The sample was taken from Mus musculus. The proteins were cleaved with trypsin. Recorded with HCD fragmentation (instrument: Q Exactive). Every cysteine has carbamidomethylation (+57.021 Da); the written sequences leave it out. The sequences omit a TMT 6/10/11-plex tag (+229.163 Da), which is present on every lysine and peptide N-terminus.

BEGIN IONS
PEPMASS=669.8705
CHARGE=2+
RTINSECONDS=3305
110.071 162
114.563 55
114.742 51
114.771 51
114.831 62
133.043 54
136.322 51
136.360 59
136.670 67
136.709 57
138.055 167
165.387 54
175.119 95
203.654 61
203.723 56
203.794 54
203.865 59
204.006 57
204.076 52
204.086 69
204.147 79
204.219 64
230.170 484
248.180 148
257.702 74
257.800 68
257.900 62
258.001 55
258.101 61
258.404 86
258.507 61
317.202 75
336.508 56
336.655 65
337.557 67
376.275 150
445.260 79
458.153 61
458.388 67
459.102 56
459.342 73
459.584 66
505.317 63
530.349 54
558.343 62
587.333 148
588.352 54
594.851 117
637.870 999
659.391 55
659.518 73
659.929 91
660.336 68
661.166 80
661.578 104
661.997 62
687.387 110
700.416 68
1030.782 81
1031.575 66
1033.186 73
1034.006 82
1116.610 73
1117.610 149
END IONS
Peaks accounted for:
| m/z | ion |
|---|---|
| 376.275 | y1 |
| 505.317 | y2 |
| 317.202 | b1 |
| 445.260 | b2 |
| 558.343 | b3 |
| 687.387 | b4 |
| 588.352 | y3-CH4SO |
| 530.349 | a3 |
| 659.391 | a4 |
| 637.870 | precursor-CH4SO(2+) |
| 230.170 | intact tag |
Putative peptide: SQLEM[Oxidation]EK
Certainty: 90%
Modified residues: oxidation on M5
Mass error: -0.1 ppm
Intensity explained: 35%
Cleavages seen: 6 of 6
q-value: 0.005
Protein's organism: Mus musculus
Order not fixed by the main ion series: none